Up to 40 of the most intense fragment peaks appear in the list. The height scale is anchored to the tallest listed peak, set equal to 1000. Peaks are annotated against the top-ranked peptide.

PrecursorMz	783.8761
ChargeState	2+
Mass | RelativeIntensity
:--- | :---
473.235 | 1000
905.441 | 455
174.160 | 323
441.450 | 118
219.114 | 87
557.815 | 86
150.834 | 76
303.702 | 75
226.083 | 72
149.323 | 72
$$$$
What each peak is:
473.235  y4
905.441  y8
219.114  b2 +FA
Shortlist:
1. FANETVGEFVPNDK | weak, 60%

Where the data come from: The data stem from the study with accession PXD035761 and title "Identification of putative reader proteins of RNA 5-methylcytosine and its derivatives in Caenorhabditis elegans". Sample organism: Caenorhabditis elegans. Sample conditions: material: whole worm lysate, RNA bait pulldown; time: gravid adult; medium: NGM plates with E. coli HB101. Digestion was done with trypsin. What were the spectra measured on? Q Exactive. These are deconvoluted peaks, so an ion of higher charge, the precursor included, can appear at its 1+ m/z.